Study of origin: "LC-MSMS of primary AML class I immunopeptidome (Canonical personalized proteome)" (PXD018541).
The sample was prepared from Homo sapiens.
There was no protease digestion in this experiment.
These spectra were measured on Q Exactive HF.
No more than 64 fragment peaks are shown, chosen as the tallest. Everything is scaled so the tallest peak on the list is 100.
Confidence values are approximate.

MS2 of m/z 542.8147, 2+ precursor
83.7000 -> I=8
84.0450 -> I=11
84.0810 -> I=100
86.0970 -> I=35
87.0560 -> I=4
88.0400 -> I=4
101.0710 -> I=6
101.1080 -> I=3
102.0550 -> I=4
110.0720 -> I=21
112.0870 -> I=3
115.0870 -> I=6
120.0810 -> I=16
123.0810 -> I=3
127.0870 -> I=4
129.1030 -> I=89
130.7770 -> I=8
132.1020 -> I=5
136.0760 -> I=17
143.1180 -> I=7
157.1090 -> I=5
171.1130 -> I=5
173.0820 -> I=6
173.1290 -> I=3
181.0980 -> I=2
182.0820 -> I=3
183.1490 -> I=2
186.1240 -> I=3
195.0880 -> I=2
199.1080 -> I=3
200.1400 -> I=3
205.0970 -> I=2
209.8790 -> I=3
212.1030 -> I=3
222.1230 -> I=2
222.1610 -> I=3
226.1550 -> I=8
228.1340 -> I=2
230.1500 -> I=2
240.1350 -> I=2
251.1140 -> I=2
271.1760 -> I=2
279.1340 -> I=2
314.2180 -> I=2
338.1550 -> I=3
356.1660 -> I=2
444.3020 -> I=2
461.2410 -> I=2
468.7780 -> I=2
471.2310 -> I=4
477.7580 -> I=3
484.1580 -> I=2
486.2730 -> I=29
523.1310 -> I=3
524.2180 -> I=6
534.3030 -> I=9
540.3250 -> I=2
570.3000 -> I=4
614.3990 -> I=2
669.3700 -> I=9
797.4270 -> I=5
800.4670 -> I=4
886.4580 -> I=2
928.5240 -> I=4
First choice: RQGEVVQRL
Assignment confidence: high
Molecular formula: C45H81N17O14; Calculated mass: 1083.6149 Da; Precursor error: -0.0 ppm; Backbone bonds with an ion: 7 of 8; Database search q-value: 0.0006; Protein's organism: Homo sapiens; Observed mass: 1083.615 Da; Order taken from the database: G3-E4
Annotation: immonium E-H2O (84.0450), immonium L/I (86.0970), immonium Q (101.0710), immonium E (102.0550), immonium R-NH3 (112.0870), y1 (132.1020), y2-NH3 (271.1760), b4 (471.2310), prec-NH3++ (534.3030), b5 (570.3000), y5 (614.3990), b6 (669.3700), b7 (797.4270), y7 (800.4670), y8 (928.5240)